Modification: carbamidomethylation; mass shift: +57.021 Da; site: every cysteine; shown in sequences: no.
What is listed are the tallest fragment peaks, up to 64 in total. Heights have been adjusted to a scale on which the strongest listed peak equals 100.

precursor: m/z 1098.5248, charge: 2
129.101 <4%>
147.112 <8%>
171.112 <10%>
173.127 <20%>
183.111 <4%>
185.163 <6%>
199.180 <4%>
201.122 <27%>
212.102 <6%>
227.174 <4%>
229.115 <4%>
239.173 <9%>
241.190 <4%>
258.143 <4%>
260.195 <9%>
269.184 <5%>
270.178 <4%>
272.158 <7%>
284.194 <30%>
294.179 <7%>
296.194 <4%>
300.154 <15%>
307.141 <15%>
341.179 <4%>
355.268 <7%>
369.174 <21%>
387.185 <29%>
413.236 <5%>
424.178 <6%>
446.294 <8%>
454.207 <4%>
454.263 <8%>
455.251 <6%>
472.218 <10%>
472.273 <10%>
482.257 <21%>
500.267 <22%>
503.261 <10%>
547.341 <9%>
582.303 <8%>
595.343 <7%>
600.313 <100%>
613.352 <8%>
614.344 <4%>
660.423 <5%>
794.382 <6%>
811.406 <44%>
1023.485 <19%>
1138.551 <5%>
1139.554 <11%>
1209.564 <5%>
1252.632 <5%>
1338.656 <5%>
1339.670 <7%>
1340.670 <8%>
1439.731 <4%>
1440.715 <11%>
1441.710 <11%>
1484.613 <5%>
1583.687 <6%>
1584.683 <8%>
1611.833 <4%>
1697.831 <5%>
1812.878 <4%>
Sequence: SLADLIVS(+27.99)CWPDPNPPVCK
How sure: high
Mods: formylation on S8; Molecular formula: C97H150N24O30S2; Calculated mass: 2195.0391 Da; Error: -1.9 ppm; Species: Mus musculus; Residues the ladder does not order: S1-L2, S8-C9, P11-D12, P13-N14, P16-V17
Peak identities: 129.101 = y1-18; 147.112 = y1; 173.127 = a2; 183.111 = b2-18; 199.180 = internal LI-28; 201.122 = b2; 212.102 = internal PN; 227.174 = internal LI; 229.115 = internal DL; 272.158 = b3; 294.179 = internal PPV; 300.154 = internal LAD; 307.141 = y2; 369.174 = b4-18; 387.185 = b4; 413.236 = internal LADL; 424.178 = internal PDPN; 454.207 = internal PPVC; 472.273 = a5; 482.257 = b5-18; 500.267 = b5; 503.261 = y4; 595.343 = b6-18; 600.313 = y5; 613.352 = b6; 794.382 = y7-17; 811.406 = y7; 1023.485 = y9; 1209.564 = y10; 1484.613 = y12; 1583.687 = y13; 1584.683 = y13 13C

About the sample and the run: The sample under study is from Mus musculus. Proteins were proteolysed with trypsin. Measured on Q Exactive HF (HCD).